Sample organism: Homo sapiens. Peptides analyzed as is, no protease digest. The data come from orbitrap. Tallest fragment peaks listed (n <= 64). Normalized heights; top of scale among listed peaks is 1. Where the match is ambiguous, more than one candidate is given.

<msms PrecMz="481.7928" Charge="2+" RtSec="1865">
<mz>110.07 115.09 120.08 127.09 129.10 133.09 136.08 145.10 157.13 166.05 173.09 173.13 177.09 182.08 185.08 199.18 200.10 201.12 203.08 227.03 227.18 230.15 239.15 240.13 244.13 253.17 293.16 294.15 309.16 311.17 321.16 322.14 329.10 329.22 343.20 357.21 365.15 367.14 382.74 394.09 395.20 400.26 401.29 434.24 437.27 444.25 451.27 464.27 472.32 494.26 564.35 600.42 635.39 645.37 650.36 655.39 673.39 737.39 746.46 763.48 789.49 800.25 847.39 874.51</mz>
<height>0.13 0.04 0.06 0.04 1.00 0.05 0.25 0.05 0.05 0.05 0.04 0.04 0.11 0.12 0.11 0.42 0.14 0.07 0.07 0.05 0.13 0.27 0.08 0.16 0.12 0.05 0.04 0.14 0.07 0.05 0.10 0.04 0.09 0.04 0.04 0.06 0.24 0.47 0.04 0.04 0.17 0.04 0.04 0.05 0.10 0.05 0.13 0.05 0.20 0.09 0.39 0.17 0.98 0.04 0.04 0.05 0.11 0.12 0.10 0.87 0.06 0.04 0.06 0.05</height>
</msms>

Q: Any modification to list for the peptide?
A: No, none to report.

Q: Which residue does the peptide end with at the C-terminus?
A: Y, that is, tyrosine.

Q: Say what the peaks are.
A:
182.08	y_1 +Y
451.27	y_3 +IR
564.35	y_4 +I
635.39	y_5 +A
763.48	y_6 +K
200.10	b_2 +AQ
321.16	y_2-NH3
434.24	y_3-NH3
746.46	y_6-NH3
874.51	y_7-NH3
311.17	b_3-NH3
382.74	b_7-NH3++
136.08	imm. Y

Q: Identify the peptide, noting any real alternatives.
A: AQKAIIRY (prob. 99%)
Likely also present: ILSGVVTKM[+15.9949] (2+), giving b_2 227.18, y_2 294.15, y_3 395.20, y_4 494.26, y_6 650.36, y_7 737.39